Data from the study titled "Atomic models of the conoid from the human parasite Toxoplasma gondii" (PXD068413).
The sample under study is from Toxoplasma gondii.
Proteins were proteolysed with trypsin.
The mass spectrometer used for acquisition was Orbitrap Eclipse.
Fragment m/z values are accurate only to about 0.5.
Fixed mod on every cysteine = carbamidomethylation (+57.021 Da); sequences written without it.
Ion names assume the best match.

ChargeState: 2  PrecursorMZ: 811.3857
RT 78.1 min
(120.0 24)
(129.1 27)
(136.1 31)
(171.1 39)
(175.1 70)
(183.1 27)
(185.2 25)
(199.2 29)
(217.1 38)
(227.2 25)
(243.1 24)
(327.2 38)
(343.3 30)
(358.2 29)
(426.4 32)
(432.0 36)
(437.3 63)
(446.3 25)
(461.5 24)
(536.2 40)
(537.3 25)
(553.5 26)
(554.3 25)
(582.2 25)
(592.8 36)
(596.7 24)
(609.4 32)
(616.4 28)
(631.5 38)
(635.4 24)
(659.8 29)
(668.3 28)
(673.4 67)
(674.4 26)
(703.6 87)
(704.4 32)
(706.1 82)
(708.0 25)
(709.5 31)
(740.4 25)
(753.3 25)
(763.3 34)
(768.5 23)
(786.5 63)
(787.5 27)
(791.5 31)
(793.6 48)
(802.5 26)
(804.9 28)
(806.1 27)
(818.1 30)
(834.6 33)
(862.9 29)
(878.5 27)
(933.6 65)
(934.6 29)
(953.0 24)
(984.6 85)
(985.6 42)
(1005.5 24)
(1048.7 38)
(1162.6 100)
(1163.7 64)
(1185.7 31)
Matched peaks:
175.1,y1 +R
437.3,y3 +FD
536.2,y4 +V
673.4,y5 +H
786.5,y6 +L
933.6,y7 +F
1048.7,y8 +D
1162.6,y9 +N
582.2,y9(2+)
631.5,y10(2+) +V
659.8,y11(2+) +G
703.6,y12(2+) +S
217.1,b2 +SE
1185.7,b11
199.2,b2-H2O
343.3,b4-H2O
802.5,precursor-H2O(2+)
120.0,imm F
674.4,y5 M+1
787.5,y6 M+1
934.6,y7 M+1
1163.7,y9 M+1
Candidates:
1) SESGVNDFLHVFDR (confidence 99%)
Modifications: none
Elemental formula: C71H104N20O24
Calculated mass: 1620.7532 Da
Precursor error: +2.2 ppm
Share of listed intensity explained: 43%
Bonds covered: 11 of 13
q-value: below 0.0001
Source protein: EF-hand domain-containing protein (TGME49_230350, A0A125YWX8)
Location: 1120-1133
Organism: Toxoplasma gondii